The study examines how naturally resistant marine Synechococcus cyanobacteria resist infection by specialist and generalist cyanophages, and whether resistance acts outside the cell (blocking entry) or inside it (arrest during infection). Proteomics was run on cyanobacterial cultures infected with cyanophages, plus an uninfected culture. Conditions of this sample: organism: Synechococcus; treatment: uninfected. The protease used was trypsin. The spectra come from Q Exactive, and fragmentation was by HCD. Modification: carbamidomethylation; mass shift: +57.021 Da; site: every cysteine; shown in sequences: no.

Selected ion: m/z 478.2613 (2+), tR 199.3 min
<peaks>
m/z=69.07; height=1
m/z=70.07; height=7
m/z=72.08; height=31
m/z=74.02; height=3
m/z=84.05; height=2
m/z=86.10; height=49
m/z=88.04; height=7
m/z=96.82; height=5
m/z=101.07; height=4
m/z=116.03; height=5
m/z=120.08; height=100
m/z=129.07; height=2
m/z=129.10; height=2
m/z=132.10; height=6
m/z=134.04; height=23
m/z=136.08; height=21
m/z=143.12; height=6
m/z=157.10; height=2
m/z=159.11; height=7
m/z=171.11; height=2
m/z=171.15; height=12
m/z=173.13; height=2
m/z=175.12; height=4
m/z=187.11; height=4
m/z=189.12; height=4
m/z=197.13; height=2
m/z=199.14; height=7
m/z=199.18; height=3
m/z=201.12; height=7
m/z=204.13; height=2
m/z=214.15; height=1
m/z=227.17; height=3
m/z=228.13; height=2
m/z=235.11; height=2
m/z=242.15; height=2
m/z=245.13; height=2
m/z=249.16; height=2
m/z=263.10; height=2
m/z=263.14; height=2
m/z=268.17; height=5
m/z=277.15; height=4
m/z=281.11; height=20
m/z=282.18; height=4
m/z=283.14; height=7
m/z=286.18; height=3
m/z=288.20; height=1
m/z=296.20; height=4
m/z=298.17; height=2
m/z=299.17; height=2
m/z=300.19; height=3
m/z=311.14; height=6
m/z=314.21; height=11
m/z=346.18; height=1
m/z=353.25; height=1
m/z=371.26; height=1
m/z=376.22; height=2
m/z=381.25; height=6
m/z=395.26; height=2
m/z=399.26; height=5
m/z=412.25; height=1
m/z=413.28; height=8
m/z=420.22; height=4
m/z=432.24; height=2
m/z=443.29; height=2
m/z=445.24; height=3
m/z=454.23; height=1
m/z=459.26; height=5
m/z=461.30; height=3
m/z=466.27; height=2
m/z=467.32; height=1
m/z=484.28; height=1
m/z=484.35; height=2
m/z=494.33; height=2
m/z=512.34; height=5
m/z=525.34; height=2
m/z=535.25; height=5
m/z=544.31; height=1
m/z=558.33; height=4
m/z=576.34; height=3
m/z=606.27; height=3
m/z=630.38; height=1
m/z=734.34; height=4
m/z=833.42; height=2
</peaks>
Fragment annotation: y1 +D at 134.04 | y2 +F at 281.11 | b2 +VV at 199.14 | b3 +S at 286.18 | b4 +L at 399.26 | b5 +L at 512.34 | y1-H2O at 116.03 | y2-H2O at 263.10 | b3-H2O at 268.17 | b4-H2O at 381.25 | b5-H2O at 494.33 | a2 at 171.15 | a4 at 371.26 | a5 at 484.35 | internal VS-CO at 159.11 | internal SL-CO at 173.13 | internal VS at 187.11 | internal LL-CO at 199.18 | internal SL at 201.12 | internal LL at 227.17 | internal LY-CO at 249.16 | internal LY at 277.15 | internal VSL-H2O at 282.18 | internal YF-CO at 283.14 | internal SLL-H2O at 296.20 | internal VSL at 300.19 | internal YF at 311.14 | internal SLL at 314.21 | internal VSLL at 413.28 | imm V at 72.08 | imm L/I at 86.10 | imm D at 88.04 | imm F at 120.08 | imm Y at 136.08
First choice: VVSLLYFD (near certain)
Monoisotopic mass: 954.5062 Da; Intensity explained: 75%; Bonds covered: 6 of 7; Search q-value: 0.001; Measured neutral mass: 954.508 Da; Order not fixed by the main ion series: none